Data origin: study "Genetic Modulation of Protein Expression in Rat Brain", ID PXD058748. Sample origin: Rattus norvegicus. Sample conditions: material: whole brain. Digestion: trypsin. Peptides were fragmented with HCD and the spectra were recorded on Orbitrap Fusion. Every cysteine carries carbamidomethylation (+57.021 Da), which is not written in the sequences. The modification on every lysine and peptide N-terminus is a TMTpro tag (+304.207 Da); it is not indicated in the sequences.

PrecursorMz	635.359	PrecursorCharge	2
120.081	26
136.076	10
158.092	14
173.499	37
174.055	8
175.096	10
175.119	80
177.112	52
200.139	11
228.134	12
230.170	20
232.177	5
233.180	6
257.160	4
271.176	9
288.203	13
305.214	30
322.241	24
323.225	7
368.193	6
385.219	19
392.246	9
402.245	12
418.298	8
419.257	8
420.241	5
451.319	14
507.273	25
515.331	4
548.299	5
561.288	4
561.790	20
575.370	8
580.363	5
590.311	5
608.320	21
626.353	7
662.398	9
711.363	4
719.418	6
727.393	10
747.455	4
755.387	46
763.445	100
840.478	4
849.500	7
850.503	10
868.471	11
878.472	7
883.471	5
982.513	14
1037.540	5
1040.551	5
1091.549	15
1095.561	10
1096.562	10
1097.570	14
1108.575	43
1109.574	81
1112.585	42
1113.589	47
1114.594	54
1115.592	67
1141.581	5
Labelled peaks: 763.445 -> y6, 175.119 -> y1, 755.387 -> b4, 305.214 -> cleaved tag, 120.081 -> immonium F, 507.273 -> b2, 608.320 -> b3, 385.219 -> y3-NH3, 982.513 -> b6, 158.092 -> y1-NH3, 288.203 -> y2, 402.245 -> y3, 868.471 -> b5, 727.393 -> a4, 271.176 -> y2-NH3, 662.398 -> y5, 392.246 -> b1, 626.353 -> precursor-H2O++, 878.472 -> y7, 590.311 -> b3-H2O, 515.331 -> y4, 840.478 -> a5
Proposed peptide: SDTFINLR - 99%
PTMs: only the fixed ones
Share of listed intensity explained: 40%
Cleavages seen: 7 of 7
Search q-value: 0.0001